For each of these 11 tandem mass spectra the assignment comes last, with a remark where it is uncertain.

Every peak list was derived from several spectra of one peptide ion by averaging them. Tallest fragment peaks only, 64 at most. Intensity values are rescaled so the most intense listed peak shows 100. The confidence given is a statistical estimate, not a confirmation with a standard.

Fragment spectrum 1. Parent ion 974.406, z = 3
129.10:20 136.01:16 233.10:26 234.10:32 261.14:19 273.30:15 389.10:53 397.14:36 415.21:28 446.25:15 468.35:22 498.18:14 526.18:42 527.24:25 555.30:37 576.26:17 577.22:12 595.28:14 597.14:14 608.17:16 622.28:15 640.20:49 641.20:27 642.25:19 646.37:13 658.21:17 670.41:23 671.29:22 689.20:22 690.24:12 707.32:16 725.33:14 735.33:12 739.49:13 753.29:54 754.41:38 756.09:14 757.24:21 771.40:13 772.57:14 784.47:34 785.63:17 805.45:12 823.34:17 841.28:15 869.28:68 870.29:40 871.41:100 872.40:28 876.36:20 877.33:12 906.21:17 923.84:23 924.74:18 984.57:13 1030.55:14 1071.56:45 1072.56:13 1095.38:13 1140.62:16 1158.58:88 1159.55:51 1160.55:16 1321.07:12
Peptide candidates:
1. Q[Deamidated]S[Phospho]SM[Oxidation]ENISTPYQGSGVSSLSNDSSFSK (50%)
2. QS[Phospho]SM[Oxidation]EN[Deamidated]ISTPYQGSGVSSLSNDSSFSK (35%)
The peaks do not settle the modification site.
Ion assignments, taking the likeliest candidate: y2 = 234.10, y4 = 468.35, y5 = 555.30, y6 = 670.41, y7 = 784.47, y8 = 871.41, y9 = 984.57, y10 = 1071.56, y11 = 1158.58, y13++ = 658.21, y18++ = 923.84, y11-H2O = 1140.62, b6-NH3 = 757.24, b7-H2O = 869.28, b8-H3PO4 = 876.36, immonium Y = 136.01, y7 M+1 = 785.63, b7-H2O M+1 = 870.29, y8 M+1 = 872.40, b8-H3PO4 M+1 = 877.33, y10 M+1 = 1072.56, y11 M+1 = 1159.55

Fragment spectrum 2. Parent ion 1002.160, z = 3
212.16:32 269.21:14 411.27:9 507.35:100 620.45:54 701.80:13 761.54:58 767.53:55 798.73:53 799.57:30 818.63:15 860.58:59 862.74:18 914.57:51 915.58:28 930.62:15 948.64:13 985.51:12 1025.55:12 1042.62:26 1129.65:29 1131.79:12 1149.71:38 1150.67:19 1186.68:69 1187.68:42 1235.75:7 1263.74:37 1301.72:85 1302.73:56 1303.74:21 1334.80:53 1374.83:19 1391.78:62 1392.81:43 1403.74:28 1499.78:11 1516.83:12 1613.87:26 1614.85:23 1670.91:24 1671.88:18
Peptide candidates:
1. LVHTGPGVVSMANAGPNTN[Deamidated]GSQFFIC[Carbamidomethyl]TVK (95%)
Share of listed intensity explained: 80%; Bonds covered: 16 of 28; Order not fixed by the main ion series: L1-V8, S10-A12, C26-K29
Ion assignments: y4 = 507.35, y5 = 620.45, y6 = 767.53, y7 = 914.57, y8 = 1042.62, y9 = 1129.65, y10 = 1186.68, y11 = 1301.72, y12++ = 701.80, y13 = 1516.83, y14 = 1613.87, y15 = 1670.91, b8 = 761.54, b9 = 860.58, b12 = 1149.71, b13 = 1263.74, b14 = 1334.80, b15 = 1391.78, y8-NH3 = 1025.55, y13-NH3 = 1499.78, y16-H2O++ = 862.74, a13 = 1235.75, y7 M+1 = 915.58, b12 M+1 = 1150.67, y10 M+1 = 1187.68, y11 M+1 = 1302.73, b15 M+1 = 1392.81, y14 M+1 = 1614.85, y15 M+1 = 1671.88

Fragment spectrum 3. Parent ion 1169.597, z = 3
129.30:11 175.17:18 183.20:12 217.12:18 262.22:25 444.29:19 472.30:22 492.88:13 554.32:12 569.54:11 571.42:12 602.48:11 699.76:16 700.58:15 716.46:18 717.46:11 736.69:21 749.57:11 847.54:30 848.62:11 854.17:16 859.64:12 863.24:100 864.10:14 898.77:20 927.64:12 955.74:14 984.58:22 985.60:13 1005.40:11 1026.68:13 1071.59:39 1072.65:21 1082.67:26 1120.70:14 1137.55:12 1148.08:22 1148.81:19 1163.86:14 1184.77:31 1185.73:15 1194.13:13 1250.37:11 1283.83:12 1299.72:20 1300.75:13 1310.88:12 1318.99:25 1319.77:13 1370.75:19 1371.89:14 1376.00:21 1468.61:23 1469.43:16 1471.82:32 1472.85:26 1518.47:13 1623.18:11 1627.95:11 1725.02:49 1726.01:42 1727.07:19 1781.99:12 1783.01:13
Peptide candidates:
1. M[Oxidation]NPLVSVLHLYDVVN[Deamidated]APGVTADISHMNTGAVVR (90%)
2. M[Oxidation]NPLVSVLHLYDVVNAPGVTADISHMN[Deamidated]TGAVVR (5%)
The peaks do not settle the modification site.
Share of listed intensity explained: 69%; Bonds covered: 20 of 32; Order not fixed by the main ion series: M1-N2, P3-L4, S6-V7, L8-L10, D12-V13, V14-N15, G18-V19, T28-V32
Ion assignments, taking the likeliest candidate: y1 = 175.17, y6 = 602.48, y7 = 716.46, y8 = 847.54, y9 = 984.58, y9++ = 492.88, y10 = 1071.59, y11 = 1184.77, y12 = 1299.72, y13 = 1370.75, y14 = 1471.82, y16 = 1627.95, y17 = 1725.02, y17++ = 863.24, y18++ = 898.77, y20++ = 1005.40, y23++ = 1194.13, y26++ = 1376.00, y29++ = 1518.47, y31+++ = 1082.67, b2 = 262.22, b4 = 472.30, b5 = 571.42, b10 = 1120.70, b11 = 1283.83, b13++ = 749.57, y17-H2O++ = 854.17, b5-NH3 = 554.32, y4 or a4 = 444.29, p-H2O+++ = 1163.86, y7 M+1 = 717.46, y8 M+1 = 848.62, y9 M+1 = 985.60, y10 M+1 = 1072.65, y11 M+1 = 1185.73, y12 M+1 = 1300.75, y13 M+1 = 1371.89, y14 M+1 = 1472.85, y17 M+1 = 1726.01

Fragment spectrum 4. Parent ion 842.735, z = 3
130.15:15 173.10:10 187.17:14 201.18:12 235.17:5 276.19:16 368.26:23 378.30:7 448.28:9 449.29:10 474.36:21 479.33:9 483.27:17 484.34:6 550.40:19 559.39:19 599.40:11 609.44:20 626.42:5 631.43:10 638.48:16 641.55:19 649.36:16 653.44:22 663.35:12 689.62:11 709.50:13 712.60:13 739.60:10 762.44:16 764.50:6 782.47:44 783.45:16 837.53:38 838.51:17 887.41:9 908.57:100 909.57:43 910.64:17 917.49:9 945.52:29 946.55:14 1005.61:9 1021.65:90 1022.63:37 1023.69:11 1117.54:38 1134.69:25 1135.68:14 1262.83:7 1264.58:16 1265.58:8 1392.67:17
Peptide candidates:
1. MVHN[Deamidated]GIEYGDM[Oxidation]QLIAEAYDVLK (99%)
Share of listed intensity explained: 63%; Bonds covered: 11 of 21; Order not fixed by the main ion series: M1-H3, G5-I6, Y8-D10, E16-Y18, D19-K22
Ion assignments: y4 = 474.36, y7 = 837.53, y8 = 908.57, y9 = 1021.65, y10 = 1134.69, y11 = 1262.83, b3 = 368.26, b4 = 483.27, b6 = 653.44, b7 = 782.47, b10 = 1117.54, b10++ = 559.39, b11 = 1264.58, b12 = 1392.67, y1-NH3 = 130.15, b7-H2O = 764.50, a8 = 917.49, b8 or b17++ = 945.52, b4 M+1 = 484.34, b7 M+1 = 783.45, y7 M+1 = 838.51, y8 M+1 = 909.57, y10 M+1 = 1135.68, b11 M+1 = 1265.58

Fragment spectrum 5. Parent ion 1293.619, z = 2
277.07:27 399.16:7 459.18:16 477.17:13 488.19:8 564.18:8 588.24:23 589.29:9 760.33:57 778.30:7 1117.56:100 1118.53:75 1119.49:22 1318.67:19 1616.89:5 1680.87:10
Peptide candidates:
1. M[Oxidation]ELSSLTQTN[Deamidated]M[Oxidation]SLPFITATADGPK (70%)
2. M[Oxidation]ELSSLTQ[Deamidated]TNM[Oxidation]SLPFITATADGPK (15%)
The peaks do not settle the modification site.
Ion assignments, taking the likeliest candidate: y6 = 588.24, y8 = 760.33, y11 = 1117.56, y16 = 1680.87, b2 = 277.07, b4 = 477.17, b5 = 564.18, b7 = 778.30, y4-NH3 = 399.16, b4-H2O = 459.18, y6 M+1 = 589.29, y11 M+1 = 1118.53

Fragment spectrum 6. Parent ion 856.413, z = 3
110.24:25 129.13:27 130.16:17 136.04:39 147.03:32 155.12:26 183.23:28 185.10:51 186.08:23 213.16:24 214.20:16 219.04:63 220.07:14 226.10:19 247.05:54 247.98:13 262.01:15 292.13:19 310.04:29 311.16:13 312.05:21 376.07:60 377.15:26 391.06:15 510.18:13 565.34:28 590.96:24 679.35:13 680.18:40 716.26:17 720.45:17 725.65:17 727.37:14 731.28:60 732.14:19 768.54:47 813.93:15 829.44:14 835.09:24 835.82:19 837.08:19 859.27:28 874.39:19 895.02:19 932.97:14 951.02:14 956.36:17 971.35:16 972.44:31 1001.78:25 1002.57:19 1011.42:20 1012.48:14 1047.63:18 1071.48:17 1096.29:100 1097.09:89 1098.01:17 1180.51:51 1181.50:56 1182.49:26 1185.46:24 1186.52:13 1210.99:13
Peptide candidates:
1. M[Oxidation]VEPGHLDQLLHPQFEN[Deamidated]PSAYK (90%)
Share of listed intensity explained: 41%; Bonds covered: 11 of 21; Order not fixed by the main ion series: M1-V2, P4-H6, L7-D8, Q9-L10, L11-H12, P13-Q14, F15-E16, P18-A20
Ion assignments: y1 = 147.03, y2 = 310.04, y5 = 565.34, y6 = 680.18, y8 = 956.36, y10 = 1181.50, y12++ = 716.26, y14++ = 837.08, y16++ = 951.02, y19++ = 1096.29, y19+++ = 731.28, b2 = 247.05, b3 = 376.07, b17++ = 1001.78, y2-H2O = 292.13, a2 = 219.04, b21++ or y21++ = 1210.99, immonium Y = 136.04, y10 M+1 = 1182.49

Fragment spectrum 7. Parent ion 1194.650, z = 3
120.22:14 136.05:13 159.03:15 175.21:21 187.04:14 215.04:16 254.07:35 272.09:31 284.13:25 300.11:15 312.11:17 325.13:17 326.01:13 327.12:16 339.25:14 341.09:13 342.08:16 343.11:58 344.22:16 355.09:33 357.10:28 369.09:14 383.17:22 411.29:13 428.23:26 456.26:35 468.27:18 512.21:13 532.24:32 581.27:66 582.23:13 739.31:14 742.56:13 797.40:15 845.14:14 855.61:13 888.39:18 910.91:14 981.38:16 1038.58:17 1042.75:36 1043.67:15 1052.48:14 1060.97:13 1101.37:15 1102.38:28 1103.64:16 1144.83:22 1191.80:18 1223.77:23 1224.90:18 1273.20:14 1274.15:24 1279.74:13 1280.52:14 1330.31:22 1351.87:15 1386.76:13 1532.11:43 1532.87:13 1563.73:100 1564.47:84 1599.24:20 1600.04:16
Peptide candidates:
1. LTGLAPADAILVASSILHM[Oxidation]LNLAN[Deamidated]LAEEVQIAHR (70%)
2. LTGLAPADAILVASSILHM[Oxidation]LN[Deamidated]LANLAEEVQIAHR (25%)
The peaks do not settle the modification site.
Ion assignments, taking the likeliest candidate: y1 = 175.21, y2 = 312.11, y3 = 383.17, y8 = 981.38, y9 = 1052.48, y11 = 1280.52, y12 = 1351.87, y19++ = 1101.37, y23++ = 1274.15, y24++ = 1330.31, y25++ = 1386.76, y29++ = 1563.73, y30++ = 1599.24, b2 = 215.04, b3 = 272.09, b5 = 456.26, b8 = 739.31, b3-H2O = 254.07, a2 = 187.04, a5 = 428.23

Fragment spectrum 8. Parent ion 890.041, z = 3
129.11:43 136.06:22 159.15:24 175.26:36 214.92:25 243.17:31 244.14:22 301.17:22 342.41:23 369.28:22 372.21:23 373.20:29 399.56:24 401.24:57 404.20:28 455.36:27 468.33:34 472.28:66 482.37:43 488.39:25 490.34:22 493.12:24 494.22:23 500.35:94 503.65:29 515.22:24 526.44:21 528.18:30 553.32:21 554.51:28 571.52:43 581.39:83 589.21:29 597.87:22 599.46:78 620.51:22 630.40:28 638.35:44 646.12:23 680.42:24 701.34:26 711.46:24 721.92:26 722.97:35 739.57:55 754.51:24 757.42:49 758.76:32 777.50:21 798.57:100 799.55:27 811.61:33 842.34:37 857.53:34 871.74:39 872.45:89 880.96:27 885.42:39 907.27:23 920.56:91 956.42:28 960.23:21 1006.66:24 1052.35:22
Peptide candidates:
1. M[Oxidation]YQGAAGPDMAGGMDQDASPAGGSGAGPK (85%)
Share of listed intensity explained: 18%; Bonds covered: 9 of 28; Order not fixed by the main ion series: M1-A6, G7-D9, M10-D17, G22-G25, G27-K29
Ion assignments: y3 = 301.17, y4 = 372.21, y8 = 630.40, y9 = 701.34, y10 = 798.57, y11 = 885.42, y12 = 956.42, b6 = 638.35, b9 = 907.27, y1-H2O = 129.11, immonium Y = 136.06

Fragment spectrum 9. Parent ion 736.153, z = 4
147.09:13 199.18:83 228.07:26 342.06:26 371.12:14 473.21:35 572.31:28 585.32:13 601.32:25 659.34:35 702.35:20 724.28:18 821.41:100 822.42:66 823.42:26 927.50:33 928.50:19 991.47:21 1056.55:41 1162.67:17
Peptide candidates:
1. LLEPVYLVEIQAPENALGGIYGVLN[Deamidated]QK (30%)
2. LLEPVYLVEIQAPENALGGIYGVLNQ[Deamidated]K (25%)
3. LLEPVYLVEIQ[Deamidated]APENALGGIYGVLNQK (15%)
4. LLEPVYLVEIQAPEN[Deamidated]ALGGIYGVLNQK (10%)
The peaks do not settle the modification site.
Ion assignments, taking the likeliest candidate: y1 = 147.09, y6 = 659.34, y7 = 822.42, y11 = 1162.67, b8 = 927.50, b9 = 1056.55, b13-H2O++ = 724.28, a2 = 199.18, y5-NH3 or b10++ = 585.32, y7 M+1 = 823.42, b8 M+1 = 928.50

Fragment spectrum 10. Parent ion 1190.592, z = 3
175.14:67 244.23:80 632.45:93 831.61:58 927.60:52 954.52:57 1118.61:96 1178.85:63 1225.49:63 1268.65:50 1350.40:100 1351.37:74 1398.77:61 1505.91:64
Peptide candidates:
1. M[Oxidation]NPLVSVLHLYDVVN[Deamidated]TPGVTADVSHM[Oxidation]DTSAVVR (55%)
Ion assignments: y1 = 175.14, y6 = 632.45, y10 = 1118.61, y23++ = 1225.49, y25++ = 1350.40, b12 = 1398.77

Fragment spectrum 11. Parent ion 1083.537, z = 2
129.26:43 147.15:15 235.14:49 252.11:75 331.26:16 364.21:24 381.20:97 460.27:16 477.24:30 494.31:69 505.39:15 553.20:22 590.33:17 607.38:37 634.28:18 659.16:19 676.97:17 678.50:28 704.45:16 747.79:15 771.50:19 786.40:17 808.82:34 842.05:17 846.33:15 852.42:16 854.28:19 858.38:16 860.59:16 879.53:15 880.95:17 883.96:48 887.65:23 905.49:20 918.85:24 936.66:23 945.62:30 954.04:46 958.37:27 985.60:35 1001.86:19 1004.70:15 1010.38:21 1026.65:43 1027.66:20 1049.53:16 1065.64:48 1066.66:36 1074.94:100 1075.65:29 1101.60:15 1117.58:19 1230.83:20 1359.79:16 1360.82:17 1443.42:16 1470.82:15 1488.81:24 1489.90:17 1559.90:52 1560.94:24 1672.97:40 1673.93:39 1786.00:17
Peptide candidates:
1. NHEILAEEIQERDEEALK (99%)
Share of listed intensity explained: 63%; Bonds covered: 15 of 17; Order not fixed by the main ion series: Q10-E11, D13-E14
Ion assignments: y1 = 147.15, y3 = 331.26, y4 = 460.27, y6 = 704.45, y7 = 860.59, y9 = 1117.58, y10 = 1230.83, y11 = 1359.79, y12 = 1488.81, y13 = 1559.90, y14 = 1672.97, y15 = 1786.00, y16++ = 958.37, y17++ = 1026.65, b2 = 252.11, b3 = 381.20, b4 = 494.31, b5 = 607.38, b6 = 678.50, b8 = 936.66, b9 = 1049.53, b16++ = 954.04, y1-H2O = 129.26, y12-H2O = 1470.82, y13-H2O++ = 771.50, b2-NH3 = 235.14, b3-NH3 = 364.21, b4-NH3 = 477.24, b5-NH3 = 590.33, p-H2O++ = 1074.94, y11 M+1 = 1360.82, y12 M+1 = 1489.90, y13 M+1 = 1560.94, y14 M+1 = 1673.93

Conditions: The sample was sourced from Zea mays. Note that fragmentation was by HCD. Fragment masses are of low resolution, good to about 0.5 m/z.